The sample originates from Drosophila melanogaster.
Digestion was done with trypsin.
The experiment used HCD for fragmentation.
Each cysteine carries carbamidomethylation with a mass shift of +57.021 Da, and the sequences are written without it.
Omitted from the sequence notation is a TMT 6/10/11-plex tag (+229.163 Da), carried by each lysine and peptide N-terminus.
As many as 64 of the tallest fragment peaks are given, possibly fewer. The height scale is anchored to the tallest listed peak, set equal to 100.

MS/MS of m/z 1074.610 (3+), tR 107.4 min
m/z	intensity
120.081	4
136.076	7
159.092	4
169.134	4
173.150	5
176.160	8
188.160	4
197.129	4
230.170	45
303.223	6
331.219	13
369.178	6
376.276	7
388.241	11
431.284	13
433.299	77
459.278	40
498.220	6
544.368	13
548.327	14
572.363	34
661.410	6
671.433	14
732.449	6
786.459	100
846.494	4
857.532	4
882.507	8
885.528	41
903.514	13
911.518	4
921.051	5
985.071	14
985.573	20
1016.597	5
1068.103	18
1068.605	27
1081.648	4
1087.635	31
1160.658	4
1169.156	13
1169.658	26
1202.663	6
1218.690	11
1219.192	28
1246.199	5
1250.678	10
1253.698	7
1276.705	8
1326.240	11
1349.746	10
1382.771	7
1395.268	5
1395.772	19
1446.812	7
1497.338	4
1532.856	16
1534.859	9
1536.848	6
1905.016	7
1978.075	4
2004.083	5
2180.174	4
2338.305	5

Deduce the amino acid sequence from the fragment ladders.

Neutral mass 3220.808 Da (precursor m/z 1074.610, 3+).

The y-ion series, read from the C-terminus, with a start of 19.018 (water plus a proton):
y1 376.276: +357.258 = K(+229.16)
y2 433.299: +57.023 = G
y3 548.327: +115.028 = D
y4 661.410: +113.083 = L/I
y5 732.449: +71.039 = A
y6 846.494: +114.045 = N
y7 903.514: +57.020 = G
y8 1016.597: +113.083 = L/I
y9 1087.635: +71.038 = A
y10 1202.663: +115.028 = D
Going from the last y ion to the whole peptide (MH+): 2019.15 = an unassigned stretch

b ions: N-terminus first, starting mass one proton (1.007):
b1 331.219: +330.212 = T with the terminal +229.16
b2 388.241: +57.022 = G
b3 459.278: +71.037 = A
b4 572.363: +113.085 = L/I
b5 671.433: +99.070 = V
b6 786.459: +115.026 = D
b7 885.528: +99.069 = V
b9 1081.648: +196.120 = tentatively P + V, order unknown
b11 1253.698: +172.050 = tentatively D + G, order unknown

Across the two ladders, b 1253.698 to the complement of y 1202.663: 766.46 = an unassigned stretch

These singly charged ions give only part of the sequence: TGALVDV<gap 196.120><gap 172.050><gap 766.46>DALGNALDGK. Each L may be isoleucine.

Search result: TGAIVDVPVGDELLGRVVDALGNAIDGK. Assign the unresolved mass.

The gap of 196.120 is PV, calculated 196.121.
The gap of 172.050 is GD, calculated 172.048.
The gap of 766.46 is ELLGRVV, calculated 766.470.
Whole peptide: calculated 3220.807 Da, measured 3220.808.

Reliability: 0.99
Annotation: 786.459 = b6 | 433.299 = y2 | 230.170 = tag ion | 885.528 = b7 | 459.278 = b3 | 572.363 = b4 | 1087.635 = y9 | 1219.192 = y22²⁺ iso1 | 1068.605 = parent-H2O³⁺ | 1169.658 = y21²⁺ iso1 | 985.573 = y17²⁺ iso1 | 1068.103 = b19²⁺ | 548.327 = y3 | 671.433 = b5 | 985.071 = y17²⁺ | 544.368 = a4 | 431.284 = a3 | 331.219 = b1 | 1169.156 = y21²⁺ | 903.514 = y7 | 1218.690 = y22²⁺ | 388.241 = b2 | 376.276 = y1 | 1253.698 = b11 | 369.178 = internal PVGD | 661.410 = y4 | 498.220 = internal PVGDE | 732.449 = y5 | 303.223 = a1 | 1202.663 = y10 | 1016.597 = y8 | 1395.268 = b26²⁺ | 857.532 = a7 | 911.518 = b16²⁺ | 169.134 = internal VP-CO | 1081.648 = b9 | 197.129 = internal VP | 846.494 = y6